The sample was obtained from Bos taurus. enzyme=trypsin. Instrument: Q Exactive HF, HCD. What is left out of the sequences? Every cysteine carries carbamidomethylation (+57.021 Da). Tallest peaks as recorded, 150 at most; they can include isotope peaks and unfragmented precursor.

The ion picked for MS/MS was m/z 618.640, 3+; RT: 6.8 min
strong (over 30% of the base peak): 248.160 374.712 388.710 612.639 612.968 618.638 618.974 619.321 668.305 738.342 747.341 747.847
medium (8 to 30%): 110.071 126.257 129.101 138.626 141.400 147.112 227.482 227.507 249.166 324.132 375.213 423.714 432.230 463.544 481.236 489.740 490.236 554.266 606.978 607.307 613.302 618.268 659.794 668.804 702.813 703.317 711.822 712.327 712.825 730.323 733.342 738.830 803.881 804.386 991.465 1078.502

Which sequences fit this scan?
KRPEQHSDENNSAITK, 99%

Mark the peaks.
110.071 = immonium H; 129.101 = y1-H2O; 147.112 = y1; 248.160 = y2; 249.166 = y2 isotope; 388.710 = b6++; 423.714 = b7-NH3++; 432.230 = b7++; 489.740 = b8++; 554.266 = b9++; 612.639 = p-H2O+++; 612.968 = p-NH3+++; 613.302 = p-NH3+++ isotope; 618.638 = p+++; 618.974 = p+++ isotope; 659.794 = b11-NH3++; 668.305 = b11++; 668.804 = b11++ isotope; 702.813 = b12-H2O++; 703.317 = b12-NH3++; 711.822 = b12++; 712.327 = b12++ isotope; 712.825 = b12++ 2nd isotope; 738.342 = b13-H2O++; 738.830 = b13-NH3++; 747.341 = b13++; 747.847 = b13++ isotope; 803.881 = b14++; 804.386 = b14++ isotope; 991.465 = y9; 1078.502 = y10